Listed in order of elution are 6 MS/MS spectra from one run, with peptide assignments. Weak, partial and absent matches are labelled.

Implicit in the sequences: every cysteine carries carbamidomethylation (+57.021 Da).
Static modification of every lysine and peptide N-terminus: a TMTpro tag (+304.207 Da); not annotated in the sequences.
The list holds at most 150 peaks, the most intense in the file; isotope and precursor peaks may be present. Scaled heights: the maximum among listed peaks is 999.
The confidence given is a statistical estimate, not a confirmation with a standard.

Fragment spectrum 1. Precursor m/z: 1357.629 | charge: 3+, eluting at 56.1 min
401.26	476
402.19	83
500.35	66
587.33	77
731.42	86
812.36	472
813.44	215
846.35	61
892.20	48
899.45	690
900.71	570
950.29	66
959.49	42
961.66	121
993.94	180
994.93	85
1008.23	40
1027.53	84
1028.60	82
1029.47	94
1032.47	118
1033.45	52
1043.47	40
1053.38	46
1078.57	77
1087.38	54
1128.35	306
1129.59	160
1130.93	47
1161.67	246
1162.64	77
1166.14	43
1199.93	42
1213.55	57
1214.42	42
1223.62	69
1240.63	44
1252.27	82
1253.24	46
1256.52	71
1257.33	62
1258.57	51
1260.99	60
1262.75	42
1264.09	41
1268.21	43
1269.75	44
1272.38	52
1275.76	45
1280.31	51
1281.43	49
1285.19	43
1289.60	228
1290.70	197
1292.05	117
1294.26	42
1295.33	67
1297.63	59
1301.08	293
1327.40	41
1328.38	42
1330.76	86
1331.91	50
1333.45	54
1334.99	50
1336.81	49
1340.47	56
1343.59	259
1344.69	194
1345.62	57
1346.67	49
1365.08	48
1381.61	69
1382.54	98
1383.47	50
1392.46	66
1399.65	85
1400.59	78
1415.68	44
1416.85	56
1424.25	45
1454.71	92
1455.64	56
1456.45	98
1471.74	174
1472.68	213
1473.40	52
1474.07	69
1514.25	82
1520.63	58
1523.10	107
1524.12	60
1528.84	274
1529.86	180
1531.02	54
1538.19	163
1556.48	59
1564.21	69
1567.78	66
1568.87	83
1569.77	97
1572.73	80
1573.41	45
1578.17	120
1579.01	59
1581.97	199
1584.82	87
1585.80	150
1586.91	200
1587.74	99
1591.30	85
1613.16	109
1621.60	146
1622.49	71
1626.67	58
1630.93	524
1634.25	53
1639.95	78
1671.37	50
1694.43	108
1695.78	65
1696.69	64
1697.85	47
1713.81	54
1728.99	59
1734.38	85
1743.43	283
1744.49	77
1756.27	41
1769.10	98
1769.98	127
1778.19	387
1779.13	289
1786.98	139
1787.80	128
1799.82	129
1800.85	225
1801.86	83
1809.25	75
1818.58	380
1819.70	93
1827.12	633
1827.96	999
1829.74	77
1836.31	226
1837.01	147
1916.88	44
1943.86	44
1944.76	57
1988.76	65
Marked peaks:
  899.45 y8+
  1827.12 b32-H2O++
  900.71 y16++
  401.26 y3+
  812.36 y7+
  1128.35 y10+
  1301.08 b22++
  1343.59 y12+
  1289.60 b9+
  1836.31 b32++
  813.44 y7+ isotope
  1586.91 b27++
  1290.70 b9+ isotope
  1344.69 y12+ isotope
  1471.74 y13+
  1538.19 b27-H3PO4++
  1786.98 b32-H3PO4++
  1799.82 y16+
  1032.47 b7+
  1613.16 y30++
  1523.10 b26++
  1454.71 y13-NH3+
  1584.82 y14+
  731.42 b4+
  1027.53 y9+
  402.19 y3+ isotope
  587.33 y5+
  1256.52 y11+
  1564.21 y30-H3PO4++
  1567.78 y14-NH3+
  500.35 y4+
  1695.78 y15-NH3+
  1696.69 y15-NH3+ isotope
  1257.33 y11+ isotope
  846.35 b5+
  1415.68 b11-H2O+
  1916.88 b16-H2O+
Rank 1: QQGLDDAEQGSLSDDAAS[Phospho]VSQIQSQTQSPQSVPER, probability 45%; or QQGLDDAEQGS[Phospho]LSDDAASVSQIQSQTQSPQSVPER, probability 20%; or QQGLDDAEQGSLS[Phospho]DDAASVSQIQSQTQSPQSVPER, probability 20%; or QQGLDDAEQGSLSDDAASVS[Phospho]QIQSQTQSPQSVPER, probability 10%
The fragments leave the site open.

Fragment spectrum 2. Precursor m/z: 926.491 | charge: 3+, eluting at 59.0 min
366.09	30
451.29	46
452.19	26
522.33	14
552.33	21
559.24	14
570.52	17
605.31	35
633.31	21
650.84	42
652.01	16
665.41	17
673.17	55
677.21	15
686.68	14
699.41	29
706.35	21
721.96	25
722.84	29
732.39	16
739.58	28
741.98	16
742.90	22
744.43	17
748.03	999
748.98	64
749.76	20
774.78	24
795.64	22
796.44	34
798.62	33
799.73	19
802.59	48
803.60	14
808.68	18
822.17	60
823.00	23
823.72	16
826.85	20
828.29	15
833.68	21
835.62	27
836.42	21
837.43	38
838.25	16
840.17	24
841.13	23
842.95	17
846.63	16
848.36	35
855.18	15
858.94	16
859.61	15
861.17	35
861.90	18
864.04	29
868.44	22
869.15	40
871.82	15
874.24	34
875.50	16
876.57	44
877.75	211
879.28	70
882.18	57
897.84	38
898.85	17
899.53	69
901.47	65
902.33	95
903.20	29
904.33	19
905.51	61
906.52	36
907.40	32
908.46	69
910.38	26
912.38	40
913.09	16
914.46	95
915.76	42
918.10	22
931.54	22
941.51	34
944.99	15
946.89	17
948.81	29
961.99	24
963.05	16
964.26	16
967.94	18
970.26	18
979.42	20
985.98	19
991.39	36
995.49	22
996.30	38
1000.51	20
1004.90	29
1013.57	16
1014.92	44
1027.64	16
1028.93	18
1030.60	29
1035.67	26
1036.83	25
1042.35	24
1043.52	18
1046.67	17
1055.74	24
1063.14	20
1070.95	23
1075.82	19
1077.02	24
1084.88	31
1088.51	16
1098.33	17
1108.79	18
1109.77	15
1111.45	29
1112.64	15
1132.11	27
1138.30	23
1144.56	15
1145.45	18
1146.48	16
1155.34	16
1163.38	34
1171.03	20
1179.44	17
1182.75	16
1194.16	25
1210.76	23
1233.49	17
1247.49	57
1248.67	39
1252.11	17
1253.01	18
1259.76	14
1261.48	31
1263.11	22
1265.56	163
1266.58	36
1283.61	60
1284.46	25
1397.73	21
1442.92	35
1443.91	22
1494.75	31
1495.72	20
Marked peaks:
  748.03 y11++
  877.75 b15-H2O++
  1265.56 b10-H2O+
  1283.61 b10+
  451.29 y1+
  1266.58 b10-H2O+ isotope
  796.44 b5+
  1284.46 b10+ isotope
  552.33 y2+
  1397.73 y10+
Rank 1: GAS[Phospho]PVTPSTTPPPPTDPQLTK, probability 85%; or other, probability 15%
Bond coverage: 5 of 20; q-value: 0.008; Order not fixed by the main ion series: G1-V5, T6-T10, P12-L19

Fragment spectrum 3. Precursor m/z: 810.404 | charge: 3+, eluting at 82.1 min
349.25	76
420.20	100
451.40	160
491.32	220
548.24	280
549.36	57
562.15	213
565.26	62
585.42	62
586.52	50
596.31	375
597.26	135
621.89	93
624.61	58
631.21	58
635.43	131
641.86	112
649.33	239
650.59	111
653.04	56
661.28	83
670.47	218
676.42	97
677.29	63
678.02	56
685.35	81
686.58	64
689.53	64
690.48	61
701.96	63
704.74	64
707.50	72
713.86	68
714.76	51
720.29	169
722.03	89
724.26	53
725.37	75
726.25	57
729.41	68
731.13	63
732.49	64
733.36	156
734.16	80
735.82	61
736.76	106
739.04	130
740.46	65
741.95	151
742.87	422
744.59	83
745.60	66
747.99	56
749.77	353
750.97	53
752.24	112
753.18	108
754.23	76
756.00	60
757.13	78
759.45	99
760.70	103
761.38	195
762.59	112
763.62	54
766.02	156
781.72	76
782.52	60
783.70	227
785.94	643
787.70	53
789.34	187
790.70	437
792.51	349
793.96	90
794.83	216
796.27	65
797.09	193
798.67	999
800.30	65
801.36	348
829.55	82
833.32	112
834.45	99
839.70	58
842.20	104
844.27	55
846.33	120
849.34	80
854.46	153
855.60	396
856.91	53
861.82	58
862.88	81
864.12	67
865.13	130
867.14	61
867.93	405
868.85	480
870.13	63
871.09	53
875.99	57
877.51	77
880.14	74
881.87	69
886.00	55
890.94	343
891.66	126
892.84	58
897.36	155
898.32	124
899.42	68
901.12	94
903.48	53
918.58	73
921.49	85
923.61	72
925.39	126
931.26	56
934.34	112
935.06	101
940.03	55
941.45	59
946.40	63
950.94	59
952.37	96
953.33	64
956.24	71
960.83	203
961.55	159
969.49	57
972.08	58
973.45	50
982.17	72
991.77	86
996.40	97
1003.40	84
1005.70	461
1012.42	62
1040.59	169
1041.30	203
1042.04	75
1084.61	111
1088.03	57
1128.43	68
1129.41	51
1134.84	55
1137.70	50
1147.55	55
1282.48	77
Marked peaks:
  798.67 b14++
  1005.70 b19++
  855.60 b15++
  749.77 b14-H3PO4++
  890.94 b16++
  649.33 y7+
  491.32 y5+
  670.47 b11++
  562.15 y6+
  1041.30 b20++
  720.29 y8+
  1040.59 b8+
  833.32 y9+
  1084.61 b21++
  842.20 b16-H3PO4++
  420.20 y4+
  952.37 b7-NH3+
  1003.40 y11+
  349.25 y3+
  953.33 b7-NH3+ isotope
  969.49 b7+
  1147.55 y13+
Rank 1: GS[Phospho]PQGSAAELGSGLLASAAASSR, probability 80%; or GSPQGS[Phospho]AAELGSGLLASAAASSR, probability 10%
The fragments leave the site open.

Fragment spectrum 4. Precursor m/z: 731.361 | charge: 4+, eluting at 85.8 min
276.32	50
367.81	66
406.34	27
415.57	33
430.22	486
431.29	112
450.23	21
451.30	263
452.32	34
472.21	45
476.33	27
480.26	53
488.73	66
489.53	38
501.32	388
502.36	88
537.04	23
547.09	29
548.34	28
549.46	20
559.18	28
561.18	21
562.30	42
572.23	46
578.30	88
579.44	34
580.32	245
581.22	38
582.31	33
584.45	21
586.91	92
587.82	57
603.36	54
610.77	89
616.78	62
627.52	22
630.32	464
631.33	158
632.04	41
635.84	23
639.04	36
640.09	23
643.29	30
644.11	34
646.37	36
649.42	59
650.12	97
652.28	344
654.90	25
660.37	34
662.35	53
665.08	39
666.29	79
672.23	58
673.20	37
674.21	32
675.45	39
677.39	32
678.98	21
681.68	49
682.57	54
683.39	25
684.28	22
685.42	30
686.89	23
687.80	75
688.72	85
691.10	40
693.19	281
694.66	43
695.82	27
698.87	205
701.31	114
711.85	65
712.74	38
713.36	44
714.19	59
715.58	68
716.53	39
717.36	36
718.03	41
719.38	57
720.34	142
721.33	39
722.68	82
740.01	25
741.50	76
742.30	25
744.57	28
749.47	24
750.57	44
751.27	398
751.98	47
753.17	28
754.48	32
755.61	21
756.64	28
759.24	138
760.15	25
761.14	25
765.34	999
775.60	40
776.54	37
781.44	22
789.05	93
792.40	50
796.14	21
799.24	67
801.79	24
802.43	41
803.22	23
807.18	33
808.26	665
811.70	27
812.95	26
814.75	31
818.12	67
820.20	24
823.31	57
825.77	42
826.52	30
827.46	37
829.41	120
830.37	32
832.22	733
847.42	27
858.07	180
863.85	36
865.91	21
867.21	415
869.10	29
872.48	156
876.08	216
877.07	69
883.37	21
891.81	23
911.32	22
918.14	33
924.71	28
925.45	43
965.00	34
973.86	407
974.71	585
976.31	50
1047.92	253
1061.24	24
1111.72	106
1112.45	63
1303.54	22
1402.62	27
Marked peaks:
  832.22 b13++
  430.22 y4+
  630.32 y6+
  973.86 b16++
  501.32 y5+
  1047.92 b17++
  876.08 b14++
  829.41 y8+
  701.31 y7+
  431.29 y4+ isotope
  1111.72 b18++
  789.05 b12++
  586.91 y11++
  502.36 y5+ isotope
  646.37 b4-H3PO4+
  830.37 y8+ isotope
  740.01 b12-H3PO4++
Rank 1: SNS[Phospho]APLIHGLSDSSPVFQAEAPSAR, probability 60%; or S[Phospho]NSAPLIHGLSDSSPVFQAEAPSAR, probability 35%
The fragments leave the site open.

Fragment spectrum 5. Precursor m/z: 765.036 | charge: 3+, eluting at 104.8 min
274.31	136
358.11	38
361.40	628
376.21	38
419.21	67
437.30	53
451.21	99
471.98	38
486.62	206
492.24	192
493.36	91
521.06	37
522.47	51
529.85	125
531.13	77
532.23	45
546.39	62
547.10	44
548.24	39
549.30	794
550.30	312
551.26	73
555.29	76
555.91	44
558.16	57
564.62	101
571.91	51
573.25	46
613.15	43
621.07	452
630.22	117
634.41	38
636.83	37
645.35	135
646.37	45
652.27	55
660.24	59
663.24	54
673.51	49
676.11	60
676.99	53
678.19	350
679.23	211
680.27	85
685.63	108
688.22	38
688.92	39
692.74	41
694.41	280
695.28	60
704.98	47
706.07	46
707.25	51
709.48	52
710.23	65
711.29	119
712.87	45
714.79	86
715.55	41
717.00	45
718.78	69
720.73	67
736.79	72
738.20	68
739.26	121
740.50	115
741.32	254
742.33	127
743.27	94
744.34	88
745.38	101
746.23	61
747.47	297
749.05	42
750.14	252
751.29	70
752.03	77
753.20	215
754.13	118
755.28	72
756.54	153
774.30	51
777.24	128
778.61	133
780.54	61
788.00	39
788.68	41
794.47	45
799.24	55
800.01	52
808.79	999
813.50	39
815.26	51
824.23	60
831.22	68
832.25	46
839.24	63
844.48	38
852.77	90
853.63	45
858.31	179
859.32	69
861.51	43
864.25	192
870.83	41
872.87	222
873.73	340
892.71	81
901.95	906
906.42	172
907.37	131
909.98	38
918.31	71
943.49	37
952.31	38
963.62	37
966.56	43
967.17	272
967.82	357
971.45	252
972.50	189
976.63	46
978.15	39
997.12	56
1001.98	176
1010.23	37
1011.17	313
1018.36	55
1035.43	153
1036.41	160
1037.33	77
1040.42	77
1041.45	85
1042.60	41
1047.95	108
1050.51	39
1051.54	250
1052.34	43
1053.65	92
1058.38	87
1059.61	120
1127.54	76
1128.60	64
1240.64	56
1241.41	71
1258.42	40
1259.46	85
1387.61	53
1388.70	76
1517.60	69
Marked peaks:
  808.79 b12++
  549.30 y5+
  361.40 y3+
  621.07 b9-H2O++
  678.19 y6+
  1011.17 b17-H3PO4++
  550.30 y5+ isotope
  694.41 b10++
  967.17 b15++
  971.45 b6+
  872.87 b13++
  492.24 y4+
  972.50 b6+ isotope
  858.31 b5+
  906.42 y8+
  1035.43 y9+
  274.31 y2+
  645.35 b4-H3PO4+ or b10-H3PO4++
  777.24 y7+
  529.85 b7++
  1058.38 b7+
  1127.54 b8-H2O+
  859.32 b5+ isotope
  1128.60 b8-H2O+ isotope
  1240.64 b9-H2O+
  1387.61 b10+
  376.21 b1+
Rank 1: AS[Phospho]LSDLSSLEEVEGMSVR, probability 60%; or ASLS[Phospho]DLSSLEEVEGMSVR, probability 40%
The fragments leave the site open.

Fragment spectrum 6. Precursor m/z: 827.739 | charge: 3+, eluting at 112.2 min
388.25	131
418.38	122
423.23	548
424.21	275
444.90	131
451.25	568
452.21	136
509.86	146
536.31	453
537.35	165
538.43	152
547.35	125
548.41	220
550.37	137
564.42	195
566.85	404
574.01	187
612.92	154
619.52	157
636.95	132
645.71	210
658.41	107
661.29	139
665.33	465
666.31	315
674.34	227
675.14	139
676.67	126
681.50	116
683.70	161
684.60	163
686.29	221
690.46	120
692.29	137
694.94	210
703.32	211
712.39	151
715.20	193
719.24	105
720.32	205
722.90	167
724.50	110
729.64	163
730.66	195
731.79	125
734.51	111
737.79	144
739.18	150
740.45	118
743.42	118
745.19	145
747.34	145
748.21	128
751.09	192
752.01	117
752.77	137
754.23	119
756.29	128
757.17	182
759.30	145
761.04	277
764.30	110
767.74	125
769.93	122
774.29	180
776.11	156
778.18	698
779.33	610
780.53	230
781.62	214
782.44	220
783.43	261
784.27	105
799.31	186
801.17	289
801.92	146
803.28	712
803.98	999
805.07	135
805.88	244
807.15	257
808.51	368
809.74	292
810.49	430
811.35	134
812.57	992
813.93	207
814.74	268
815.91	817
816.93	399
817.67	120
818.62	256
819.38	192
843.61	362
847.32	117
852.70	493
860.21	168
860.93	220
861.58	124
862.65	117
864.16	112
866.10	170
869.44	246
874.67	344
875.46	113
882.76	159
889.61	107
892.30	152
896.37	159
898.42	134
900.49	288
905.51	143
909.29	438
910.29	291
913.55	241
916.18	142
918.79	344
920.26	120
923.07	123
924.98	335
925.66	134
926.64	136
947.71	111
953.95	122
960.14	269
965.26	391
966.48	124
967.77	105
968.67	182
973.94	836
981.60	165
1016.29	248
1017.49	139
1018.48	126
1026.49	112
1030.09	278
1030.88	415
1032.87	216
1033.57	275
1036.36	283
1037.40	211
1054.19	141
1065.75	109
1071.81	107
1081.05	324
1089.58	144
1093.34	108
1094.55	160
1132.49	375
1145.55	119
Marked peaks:
  973.94 b15++
  423.23 y3+
  852.70 b13++
  665.33 y5+
  536.31 y4+
  909.29 b14++
  1030.09 b16++
  694.94 y11++
  537.35 y4+ isotope
  896.37 y15++
  905.51 b6+
  690.46 b4+
Rank 1: LSGQNTMGSQDS[Phospho]LLEITFR, probability 60%; or LSGQNTMGS[Phospho]QDSLLEITFR, probability 30%; or LSGQNT[Phospho]MGSQDSLLEITFR, probability 5%
The fragments leave the site open.

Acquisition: The sample analysed here came from Mus musculus. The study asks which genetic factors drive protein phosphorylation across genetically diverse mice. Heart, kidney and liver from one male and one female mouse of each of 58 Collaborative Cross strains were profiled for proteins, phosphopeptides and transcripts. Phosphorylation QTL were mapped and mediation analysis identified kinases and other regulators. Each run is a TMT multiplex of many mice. Urea lysis, reduction/alkylation, Lys-C/trypsin digestion, TMT16plex (heart, kidney) or TMT11plex (liver) labelling with pooled reference channel, Fe-NTA phosphopeptide enrichment; nanoLC on Orbitrap Eclipse/Lumos, SPS-MS3, FAIMS. The sample: strain: Collaborative Cross strains (mixed in multiplex); material: kidney; treatment: fasted 6 hours; extract: Fe-NTA phosphopeptide enrichment; multiplexed samples: male and female mice of 58 Collaborative Cross strains plus pooled reference. Digestion of the proteins employed trypsin. The method of fragmentation was CID. Low-resolution MS/MS; allow 0.5 m/z on fragment masses.